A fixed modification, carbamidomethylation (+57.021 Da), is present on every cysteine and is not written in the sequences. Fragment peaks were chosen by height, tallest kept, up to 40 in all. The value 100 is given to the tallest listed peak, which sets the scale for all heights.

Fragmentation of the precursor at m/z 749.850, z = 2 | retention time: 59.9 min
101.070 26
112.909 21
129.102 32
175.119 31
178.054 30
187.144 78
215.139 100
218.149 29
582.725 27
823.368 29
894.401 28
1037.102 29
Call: TLVSGM[Oxidation]ASSACAATR
Match probability: 90%
Modifications: oxidation on M6 | Backbone bonds with an ion: 4 of 14 | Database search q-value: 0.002 | Protein match: Perilipin-4 (Plin4, O88492) | Precursor neutral mass: 1497.685 Da
Peak annotations: 175.119 = y1 | 187.144 = a2 | 215.139 = b2 | 823.368 = y8 | 894.401 = y9

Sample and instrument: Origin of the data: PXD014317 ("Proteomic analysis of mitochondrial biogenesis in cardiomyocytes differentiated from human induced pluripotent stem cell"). Species listed for the study: Homo sapiens and Mus musculus. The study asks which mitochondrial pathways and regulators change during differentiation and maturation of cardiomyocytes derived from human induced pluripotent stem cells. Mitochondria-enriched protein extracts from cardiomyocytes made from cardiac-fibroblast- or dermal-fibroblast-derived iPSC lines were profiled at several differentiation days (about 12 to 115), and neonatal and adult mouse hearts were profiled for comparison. Recorded for this sample: material: heart; time: adult (90 days); extract: mitochondria-enriched protein extract. For digestion, trypsin was used. Run on Q Exactive.